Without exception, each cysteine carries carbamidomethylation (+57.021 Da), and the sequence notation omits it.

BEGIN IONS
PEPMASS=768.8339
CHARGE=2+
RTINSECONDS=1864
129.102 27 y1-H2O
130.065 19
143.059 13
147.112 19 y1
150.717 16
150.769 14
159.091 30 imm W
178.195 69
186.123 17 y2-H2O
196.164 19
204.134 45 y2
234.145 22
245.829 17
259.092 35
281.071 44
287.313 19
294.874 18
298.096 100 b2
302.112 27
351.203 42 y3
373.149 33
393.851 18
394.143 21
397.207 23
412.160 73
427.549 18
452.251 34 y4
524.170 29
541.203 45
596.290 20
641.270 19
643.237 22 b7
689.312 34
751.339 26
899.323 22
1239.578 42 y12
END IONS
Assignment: CHGSGGSQQWTFGK 90%
Modifications: only the fixed ones; Chemical formula: C65H93N21O21S; Calculated monoisotopic mass: 1535.6576 Da; Precursor mass error: -2.8 ppm; Intensity explained: 35%; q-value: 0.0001; Organism: Homo sapiens; Order not fixed by the main ion series: C1-H2, G3-S7, Q8-W10

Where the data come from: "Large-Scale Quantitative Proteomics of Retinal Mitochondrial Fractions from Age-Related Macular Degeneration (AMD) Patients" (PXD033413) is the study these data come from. The sample is from Homo sapiens. The sample: material: retinal pigment epithelium, organelle-enriched fraction; clinical group: no AMD (Minnesota Grading System stage 1). The digestion used trypsin. Acquisition instrument: Orbitrap Fusion Lumos.